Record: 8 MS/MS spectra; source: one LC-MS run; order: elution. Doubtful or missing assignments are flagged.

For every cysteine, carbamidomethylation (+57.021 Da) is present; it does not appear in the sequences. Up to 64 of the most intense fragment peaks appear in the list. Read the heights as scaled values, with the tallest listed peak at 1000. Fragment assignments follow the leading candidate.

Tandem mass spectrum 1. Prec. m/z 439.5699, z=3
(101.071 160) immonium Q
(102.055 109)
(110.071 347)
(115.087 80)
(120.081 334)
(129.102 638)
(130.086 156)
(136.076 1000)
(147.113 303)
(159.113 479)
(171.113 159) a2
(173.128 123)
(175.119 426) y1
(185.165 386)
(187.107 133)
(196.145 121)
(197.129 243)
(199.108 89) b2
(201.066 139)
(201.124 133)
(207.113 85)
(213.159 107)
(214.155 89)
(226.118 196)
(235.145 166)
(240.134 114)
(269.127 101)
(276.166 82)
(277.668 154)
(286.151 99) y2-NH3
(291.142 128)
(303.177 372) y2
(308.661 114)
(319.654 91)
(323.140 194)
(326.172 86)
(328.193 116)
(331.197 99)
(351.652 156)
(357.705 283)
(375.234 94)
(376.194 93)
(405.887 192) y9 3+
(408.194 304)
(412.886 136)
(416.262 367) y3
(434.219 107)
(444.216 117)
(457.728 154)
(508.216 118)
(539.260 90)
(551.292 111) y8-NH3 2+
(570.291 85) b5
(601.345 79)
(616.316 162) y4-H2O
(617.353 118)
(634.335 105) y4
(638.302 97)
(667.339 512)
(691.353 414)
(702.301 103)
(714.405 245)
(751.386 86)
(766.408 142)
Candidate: TPQKDLW[Dioxidation]IQR
Chance of being right: 40%
Lower-ranked matches: anything else, probability 60%

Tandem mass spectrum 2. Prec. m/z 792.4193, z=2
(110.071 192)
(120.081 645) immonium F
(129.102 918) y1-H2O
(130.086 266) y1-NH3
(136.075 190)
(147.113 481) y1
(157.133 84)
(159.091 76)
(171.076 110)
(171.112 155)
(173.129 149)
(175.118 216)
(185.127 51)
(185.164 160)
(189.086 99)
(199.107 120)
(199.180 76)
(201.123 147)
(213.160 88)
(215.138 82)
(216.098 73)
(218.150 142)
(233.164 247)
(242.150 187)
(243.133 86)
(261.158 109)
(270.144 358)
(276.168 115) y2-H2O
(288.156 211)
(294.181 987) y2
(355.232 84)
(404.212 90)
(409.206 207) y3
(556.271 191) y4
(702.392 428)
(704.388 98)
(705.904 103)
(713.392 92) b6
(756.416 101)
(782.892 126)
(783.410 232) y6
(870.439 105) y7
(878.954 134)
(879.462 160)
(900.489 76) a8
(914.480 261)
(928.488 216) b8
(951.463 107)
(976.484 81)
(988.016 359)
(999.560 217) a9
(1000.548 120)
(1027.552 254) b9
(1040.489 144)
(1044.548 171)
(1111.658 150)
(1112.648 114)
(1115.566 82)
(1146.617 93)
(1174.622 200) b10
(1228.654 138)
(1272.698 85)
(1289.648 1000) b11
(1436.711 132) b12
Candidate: SRILENSQVFDFK selected as M+1
Chance of being right: 98%
Modified residues: none; Order not fixed by the main ion series: S1-N6

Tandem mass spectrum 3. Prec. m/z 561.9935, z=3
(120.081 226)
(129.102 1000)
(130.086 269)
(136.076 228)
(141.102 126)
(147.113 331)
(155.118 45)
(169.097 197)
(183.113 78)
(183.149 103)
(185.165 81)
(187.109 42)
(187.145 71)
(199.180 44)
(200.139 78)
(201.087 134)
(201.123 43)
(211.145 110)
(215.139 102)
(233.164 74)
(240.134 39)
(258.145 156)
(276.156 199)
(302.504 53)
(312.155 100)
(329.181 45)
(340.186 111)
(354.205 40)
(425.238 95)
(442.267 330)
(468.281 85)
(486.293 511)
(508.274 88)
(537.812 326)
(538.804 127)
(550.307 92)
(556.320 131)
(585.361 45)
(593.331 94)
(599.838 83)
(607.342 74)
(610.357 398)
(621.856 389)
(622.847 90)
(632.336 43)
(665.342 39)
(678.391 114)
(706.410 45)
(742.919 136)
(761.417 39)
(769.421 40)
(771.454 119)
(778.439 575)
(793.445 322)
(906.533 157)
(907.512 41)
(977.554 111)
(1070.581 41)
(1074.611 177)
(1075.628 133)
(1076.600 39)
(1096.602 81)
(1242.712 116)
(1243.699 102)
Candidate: not identified

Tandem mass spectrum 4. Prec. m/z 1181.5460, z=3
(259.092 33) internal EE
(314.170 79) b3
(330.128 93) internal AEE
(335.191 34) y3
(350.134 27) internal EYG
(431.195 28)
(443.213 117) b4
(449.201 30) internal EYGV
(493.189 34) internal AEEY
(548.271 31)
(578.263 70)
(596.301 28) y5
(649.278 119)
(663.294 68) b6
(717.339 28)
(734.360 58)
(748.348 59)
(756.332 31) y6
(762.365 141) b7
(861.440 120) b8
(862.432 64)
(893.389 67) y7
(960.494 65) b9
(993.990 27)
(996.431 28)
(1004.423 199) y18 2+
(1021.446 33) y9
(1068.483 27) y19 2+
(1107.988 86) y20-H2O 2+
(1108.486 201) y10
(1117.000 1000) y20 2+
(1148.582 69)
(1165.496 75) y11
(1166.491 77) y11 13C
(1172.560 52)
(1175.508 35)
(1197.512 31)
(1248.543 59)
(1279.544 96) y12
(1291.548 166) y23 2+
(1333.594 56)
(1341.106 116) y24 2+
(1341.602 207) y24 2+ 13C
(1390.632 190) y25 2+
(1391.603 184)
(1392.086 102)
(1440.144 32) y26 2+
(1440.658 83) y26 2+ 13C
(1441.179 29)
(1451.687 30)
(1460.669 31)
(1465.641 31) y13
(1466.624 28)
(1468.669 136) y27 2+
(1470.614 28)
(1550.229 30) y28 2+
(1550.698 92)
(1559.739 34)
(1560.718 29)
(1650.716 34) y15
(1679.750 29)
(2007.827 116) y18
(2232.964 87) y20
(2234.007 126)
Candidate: IAEEYGVVVSFDPKPMEGQWNGSGAHCNFSTK selected as M+1
Chance of being right: 99%
Modified residues: only the fixed ones; Order not fixed by the main ion series: I1-E3, S10-D12, P15-E17, G18-Q19, G24-A25, N28-F29, S30-K32

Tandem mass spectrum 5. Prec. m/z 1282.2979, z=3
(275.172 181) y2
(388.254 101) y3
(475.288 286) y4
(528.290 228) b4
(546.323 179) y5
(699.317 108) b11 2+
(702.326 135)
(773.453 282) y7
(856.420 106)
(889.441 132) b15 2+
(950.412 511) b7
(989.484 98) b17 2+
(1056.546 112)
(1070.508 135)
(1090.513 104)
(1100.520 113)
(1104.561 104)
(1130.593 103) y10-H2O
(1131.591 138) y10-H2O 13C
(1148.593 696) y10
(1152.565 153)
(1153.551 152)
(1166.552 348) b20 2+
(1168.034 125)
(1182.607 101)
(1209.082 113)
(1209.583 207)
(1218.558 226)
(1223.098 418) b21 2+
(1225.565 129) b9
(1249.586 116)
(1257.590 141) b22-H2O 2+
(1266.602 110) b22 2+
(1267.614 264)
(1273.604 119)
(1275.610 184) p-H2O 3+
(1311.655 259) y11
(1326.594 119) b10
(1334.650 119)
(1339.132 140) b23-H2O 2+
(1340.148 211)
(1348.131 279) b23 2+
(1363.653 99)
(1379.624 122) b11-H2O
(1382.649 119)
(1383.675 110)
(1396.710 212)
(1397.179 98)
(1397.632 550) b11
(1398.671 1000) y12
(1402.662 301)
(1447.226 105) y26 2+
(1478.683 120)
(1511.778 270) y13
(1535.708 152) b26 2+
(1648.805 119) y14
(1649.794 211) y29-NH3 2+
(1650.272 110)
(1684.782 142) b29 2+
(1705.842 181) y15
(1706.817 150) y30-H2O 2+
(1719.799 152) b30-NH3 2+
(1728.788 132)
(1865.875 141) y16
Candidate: KRQDCFDQFTAPLGLTVCGHISYPYDNLASIQK selected as M+2
Chance of being right: 99%
Modified residues: only the fixed ones; Order not fixed by the main ion series: K1-D4, C5-D7, Q8-F9, P12-L15, T16-V17, P24-D26, N27-L28, Q32-K33

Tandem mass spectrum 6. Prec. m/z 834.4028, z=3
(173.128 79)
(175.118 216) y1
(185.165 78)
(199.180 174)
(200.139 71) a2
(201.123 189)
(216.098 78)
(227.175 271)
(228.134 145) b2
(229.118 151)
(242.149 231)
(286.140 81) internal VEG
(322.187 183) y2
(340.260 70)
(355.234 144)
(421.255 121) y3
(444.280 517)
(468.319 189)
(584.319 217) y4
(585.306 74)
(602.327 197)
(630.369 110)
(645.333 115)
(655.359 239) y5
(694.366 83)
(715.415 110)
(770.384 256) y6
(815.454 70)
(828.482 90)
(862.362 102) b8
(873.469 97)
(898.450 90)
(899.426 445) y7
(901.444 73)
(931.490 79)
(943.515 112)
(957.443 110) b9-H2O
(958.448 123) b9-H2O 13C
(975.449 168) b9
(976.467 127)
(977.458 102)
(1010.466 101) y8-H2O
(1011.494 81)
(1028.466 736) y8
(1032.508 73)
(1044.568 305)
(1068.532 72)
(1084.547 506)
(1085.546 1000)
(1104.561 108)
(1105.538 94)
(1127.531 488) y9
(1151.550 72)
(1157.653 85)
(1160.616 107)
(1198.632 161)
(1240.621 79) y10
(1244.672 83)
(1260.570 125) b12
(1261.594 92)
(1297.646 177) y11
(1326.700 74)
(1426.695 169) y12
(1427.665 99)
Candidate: VQTQTSCGLVEGLVEEDAYVFR selected as M+1
Chance of being right: 99%
Modified residues: only the fixed ones; Order not fixed by the main ion series: V1-Q2, T3-G8

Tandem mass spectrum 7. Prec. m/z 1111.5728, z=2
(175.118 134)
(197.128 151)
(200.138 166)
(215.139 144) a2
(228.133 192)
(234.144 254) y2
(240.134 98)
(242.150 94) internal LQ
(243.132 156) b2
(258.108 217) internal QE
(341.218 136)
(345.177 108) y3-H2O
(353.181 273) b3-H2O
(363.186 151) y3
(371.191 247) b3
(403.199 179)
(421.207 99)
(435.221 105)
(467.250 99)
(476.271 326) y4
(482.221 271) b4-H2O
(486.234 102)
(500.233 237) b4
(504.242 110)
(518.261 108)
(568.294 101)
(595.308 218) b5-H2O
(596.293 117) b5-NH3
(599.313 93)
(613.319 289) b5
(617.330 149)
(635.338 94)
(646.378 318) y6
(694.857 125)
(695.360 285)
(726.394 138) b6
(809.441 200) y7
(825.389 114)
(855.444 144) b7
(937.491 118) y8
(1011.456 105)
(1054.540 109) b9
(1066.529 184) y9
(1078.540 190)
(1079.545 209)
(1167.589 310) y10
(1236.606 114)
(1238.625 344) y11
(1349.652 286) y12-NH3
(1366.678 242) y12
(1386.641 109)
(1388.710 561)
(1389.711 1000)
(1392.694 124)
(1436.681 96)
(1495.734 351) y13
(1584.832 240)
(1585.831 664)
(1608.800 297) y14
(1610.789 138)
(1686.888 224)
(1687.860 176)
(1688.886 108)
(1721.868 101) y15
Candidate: ELQELLEQATEQYGILESK selected as M+1
Chance of being right: 99%
Modified residues: none; Order not fixed by the main ion series: E1-L2, G14-I15, S18-K19

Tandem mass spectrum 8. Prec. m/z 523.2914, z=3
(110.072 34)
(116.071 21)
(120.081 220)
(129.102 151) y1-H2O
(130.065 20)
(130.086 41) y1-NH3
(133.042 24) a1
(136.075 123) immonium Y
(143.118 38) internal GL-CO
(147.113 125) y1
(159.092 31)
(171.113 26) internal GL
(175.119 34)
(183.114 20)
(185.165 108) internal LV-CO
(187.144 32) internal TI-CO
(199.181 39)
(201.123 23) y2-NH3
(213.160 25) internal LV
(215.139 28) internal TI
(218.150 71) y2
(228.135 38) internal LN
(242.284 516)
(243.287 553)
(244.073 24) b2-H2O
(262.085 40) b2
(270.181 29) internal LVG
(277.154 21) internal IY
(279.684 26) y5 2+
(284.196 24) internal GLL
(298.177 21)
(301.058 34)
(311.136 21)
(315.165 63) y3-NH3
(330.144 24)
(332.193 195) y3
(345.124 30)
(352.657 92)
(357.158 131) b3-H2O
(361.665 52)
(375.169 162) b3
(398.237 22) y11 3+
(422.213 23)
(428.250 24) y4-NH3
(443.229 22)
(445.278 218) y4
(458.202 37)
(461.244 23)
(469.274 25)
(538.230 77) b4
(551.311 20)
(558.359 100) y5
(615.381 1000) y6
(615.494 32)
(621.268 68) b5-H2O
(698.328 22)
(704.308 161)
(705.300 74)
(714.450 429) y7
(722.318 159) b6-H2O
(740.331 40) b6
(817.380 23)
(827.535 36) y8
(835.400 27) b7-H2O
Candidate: CTIYTTLVGLLNAK selected as M+1
Chance of being right: 99%
Modified residues: only the fixed ones; Order not fixed by the main ion series: C1-T2

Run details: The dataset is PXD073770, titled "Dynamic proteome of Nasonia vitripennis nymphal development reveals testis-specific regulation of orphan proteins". The specimen is from Nasonia vitripennis. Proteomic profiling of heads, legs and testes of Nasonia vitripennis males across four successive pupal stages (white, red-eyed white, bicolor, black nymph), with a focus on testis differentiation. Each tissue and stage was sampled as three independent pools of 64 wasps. Digestion protease: trypsin. Measurements were performed with Q Exactive HF as the instrument.